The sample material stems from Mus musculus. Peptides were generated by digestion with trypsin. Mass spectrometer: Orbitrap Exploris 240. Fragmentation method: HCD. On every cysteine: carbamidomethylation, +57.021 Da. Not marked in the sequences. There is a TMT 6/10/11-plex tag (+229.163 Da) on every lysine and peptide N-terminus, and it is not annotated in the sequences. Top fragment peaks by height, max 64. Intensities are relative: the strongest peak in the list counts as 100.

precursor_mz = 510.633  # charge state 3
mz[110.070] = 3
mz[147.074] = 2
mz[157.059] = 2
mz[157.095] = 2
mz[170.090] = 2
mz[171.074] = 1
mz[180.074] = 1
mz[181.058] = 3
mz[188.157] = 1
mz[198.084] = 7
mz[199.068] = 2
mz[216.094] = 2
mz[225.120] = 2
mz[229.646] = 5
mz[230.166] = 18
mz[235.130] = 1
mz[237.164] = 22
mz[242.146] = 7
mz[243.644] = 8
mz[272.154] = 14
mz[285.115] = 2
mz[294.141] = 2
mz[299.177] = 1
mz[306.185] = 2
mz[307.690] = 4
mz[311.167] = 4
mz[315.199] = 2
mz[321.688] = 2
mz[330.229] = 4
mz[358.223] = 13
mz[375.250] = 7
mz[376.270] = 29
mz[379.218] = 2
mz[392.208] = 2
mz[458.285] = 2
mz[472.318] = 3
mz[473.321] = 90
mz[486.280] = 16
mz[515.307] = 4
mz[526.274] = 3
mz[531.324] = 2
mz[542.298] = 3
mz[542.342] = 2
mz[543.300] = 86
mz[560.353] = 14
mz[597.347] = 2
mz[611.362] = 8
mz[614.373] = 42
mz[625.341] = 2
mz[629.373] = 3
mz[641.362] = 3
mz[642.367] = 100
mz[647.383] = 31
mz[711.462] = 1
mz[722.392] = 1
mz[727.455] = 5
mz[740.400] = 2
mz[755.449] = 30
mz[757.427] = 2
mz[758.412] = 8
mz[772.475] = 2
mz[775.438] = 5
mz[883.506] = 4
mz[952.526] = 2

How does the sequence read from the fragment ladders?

The neutral mass calculated from the precursor m/z 510.633 and charge 3+ is 1528.877 Da.

For the y series, read from the C-terminus and start from water plus a proton (19.018):
y1 376.270: +357.252 = K(+229.16)
y2 473.321: +97.051 = P
y3 560.353: +87.032 = S
y4 647.383: +87.030 = S
y5 775.438: +128.055 = Q
Difference between MH+ and the last y ion: 754.45 = an open gap

b series from the N-terminal end, starting value H+ (1.007):
b1 358.223: +357.216 = Q with the terminal +229.16
b2 486.280: +128.057 = Q
b3 543.300: +57.020 = G
b4 642.367: +99.067 = V
b5 755.449: +113.082 = L/I
b6 883.506: +128.057 = Q

Matched to QQGVLQSSPK, 1528.898 Da calc. The masses do not tell L from I, so that choice is not read from the ladders.

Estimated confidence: high
Labelled peaks:
157.095,int(GV)
198.084,int(QS-H2O)
216.094,int(QS)
230.166,intact tag
237.164,y2++
242.146,int(LQ)
330.229,a1
358.223,b1
376.270,y1
379.218,y5-H2O++
458.285,a2
473.321,y2
486.280,b2
515.307,a3
526.274,b3-NH3
542.342,y3-H2O
543.300,b3
560.353,y3
614.373,a4
625.341,b4-NH3
629.373,y4-H2O
642.367,b4
647.383,y4
727.455,a5
755.449,b5
757.427,y5-H2O
758.412,y5-NH3
775.438,y5
883.506,b6
952.526,b7-H2O